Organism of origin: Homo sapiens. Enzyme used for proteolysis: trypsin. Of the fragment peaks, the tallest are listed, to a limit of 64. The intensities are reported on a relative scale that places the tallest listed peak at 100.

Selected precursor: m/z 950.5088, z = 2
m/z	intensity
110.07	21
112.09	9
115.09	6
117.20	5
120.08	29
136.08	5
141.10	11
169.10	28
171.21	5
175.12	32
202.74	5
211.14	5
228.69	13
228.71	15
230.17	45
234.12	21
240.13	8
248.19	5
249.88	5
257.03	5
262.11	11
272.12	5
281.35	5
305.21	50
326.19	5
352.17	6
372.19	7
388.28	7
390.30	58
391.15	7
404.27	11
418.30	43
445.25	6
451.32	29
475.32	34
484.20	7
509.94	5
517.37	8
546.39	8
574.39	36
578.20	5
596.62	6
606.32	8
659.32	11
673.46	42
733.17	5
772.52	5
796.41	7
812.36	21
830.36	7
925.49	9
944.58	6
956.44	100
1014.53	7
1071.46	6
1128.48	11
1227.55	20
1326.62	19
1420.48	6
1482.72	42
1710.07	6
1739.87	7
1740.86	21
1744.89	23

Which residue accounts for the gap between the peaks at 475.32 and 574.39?
The peaks are 99.07 apart, matching valine (V) with residue mass 99.07.

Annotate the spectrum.
175.12 -> y1 +R, 445.25 -> y4 +VGN, 796.41 -> y7 +FGF, 956.44 -> y8 +C[Carbamidomethyl], 1071.46 -> y9 +N[Deamidated], 1128.48 -> y10 +G, 1227.55 -> y11 +V, 1326.62 -> y12 +V, 1482.72 -> y14 +GV, 418.30 -> b1 +[TMTpro]-I, 475.32 -> b2 +G, 574.39 -> b3 +V, 673.46 -> b4 +V, 772.52 -> b5 +V, 944.58 -> b7 +GN[Deamidated], 390.30 -> a1, 546.39 -> a3, 352.17 -> int(FGF), 112.09 -> immonium R-NH3, 120.08 -> immonium F, 305.21 -> cleaved tag

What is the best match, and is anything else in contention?
[TMTpro]-IGVVVGN[Deamidated]C[Carbamidomethyl]FGFVGNR, probability 0.99

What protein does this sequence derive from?
Peroxisomal bifunctional enzyme (EHHADH, Q08426), residues 469 to 483.

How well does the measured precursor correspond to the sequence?
The m/z calculates to 950.5071, so the error is +1.7 ppm.

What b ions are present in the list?
b1, b2, b3, b4, b5 and b7.